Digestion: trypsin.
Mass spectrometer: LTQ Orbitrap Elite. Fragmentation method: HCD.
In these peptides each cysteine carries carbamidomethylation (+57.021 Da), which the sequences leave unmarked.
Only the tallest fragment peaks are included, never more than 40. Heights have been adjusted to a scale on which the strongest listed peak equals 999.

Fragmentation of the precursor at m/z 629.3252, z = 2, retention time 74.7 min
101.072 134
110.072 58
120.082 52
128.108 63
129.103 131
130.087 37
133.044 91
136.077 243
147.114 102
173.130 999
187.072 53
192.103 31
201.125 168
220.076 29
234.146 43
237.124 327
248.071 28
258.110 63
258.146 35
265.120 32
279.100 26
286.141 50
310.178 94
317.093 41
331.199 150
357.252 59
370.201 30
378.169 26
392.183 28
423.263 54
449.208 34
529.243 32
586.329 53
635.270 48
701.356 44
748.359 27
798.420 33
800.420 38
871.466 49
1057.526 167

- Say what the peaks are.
  y1 +K = 147.114, y2 +Y = 310.178, y3 +I = 423.263, y4 +Y = 586.329, y5 +D = 701.356, y6 +V = 800.420, y7 +A = 871.466, y9 +GE = 1057.526, b2 +TV = 201.125, b3 +G = 258.146, y1-H2O = 129.103, y1-NH3 = 130.087, a2 = 173.130, internal GE = 187.072, internal GEA = 258.110, internal DY = 279.100, internal VGE = 286.141, internal VDY = 378.169, internal DYI = 392.183, internal AVDY = 449.208, imm(Y) = 136.077

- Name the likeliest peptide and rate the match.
  TVGEAVDYIYK (confidence 0.99)

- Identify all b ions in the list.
  b2 and b3.

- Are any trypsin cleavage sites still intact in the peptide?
  None.

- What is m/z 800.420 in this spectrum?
  The m/z 800.420 peak is y6, meaning the last 6 residues (VDYIYK), charge 1+.

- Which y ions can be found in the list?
  y1, y2, y3, y4, y5, y6, y7 and y9.